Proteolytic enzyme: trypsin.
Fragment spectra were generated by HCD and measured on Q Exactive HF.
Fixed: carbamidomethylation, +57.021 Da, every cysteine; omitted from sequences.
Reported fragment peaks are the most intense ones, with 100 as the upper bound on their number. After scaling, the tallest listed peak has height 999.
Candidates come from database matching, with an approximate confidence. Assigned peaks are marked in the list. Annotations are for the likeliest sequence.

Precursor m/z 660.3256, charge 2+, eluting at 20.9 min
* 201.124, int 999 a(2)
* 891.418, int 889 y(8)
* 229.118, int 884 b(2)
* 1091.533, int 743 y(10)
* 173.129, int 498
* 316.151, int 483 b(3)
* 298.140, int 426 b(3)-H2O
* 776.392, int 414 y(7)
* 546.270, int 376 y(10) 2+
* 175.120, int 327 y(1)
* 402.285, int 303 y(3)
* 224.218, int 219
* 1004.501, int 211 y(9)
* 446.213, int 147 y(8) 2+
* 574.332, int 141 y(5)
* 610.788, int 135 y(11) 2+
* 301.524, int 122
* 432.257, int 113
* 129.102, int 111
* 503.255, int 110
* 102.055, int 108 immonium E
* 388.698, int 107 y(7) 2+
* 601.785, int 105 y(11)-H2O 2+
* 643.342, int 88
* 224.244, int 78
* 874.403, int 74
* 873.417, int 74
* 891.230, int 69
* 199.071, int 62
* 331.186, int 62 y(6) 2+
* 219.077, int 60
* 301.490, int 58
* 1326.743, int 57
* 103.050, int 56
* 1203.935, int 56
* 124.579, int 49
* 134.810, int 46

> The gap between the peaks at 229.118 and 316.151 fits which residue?
The gap amounts to 87.033; the matching residue is serine (S) at residue mass 87.032.

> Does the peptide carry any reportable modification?
The answer is no.

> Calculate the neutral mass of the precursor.
In daltons, 1318.637, from (m/z − 1.00728) × 2.

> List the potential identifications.
VESIDDSGDKVR - high

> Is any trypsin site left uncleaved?
Cleavage was missed after K10, for a total of 1.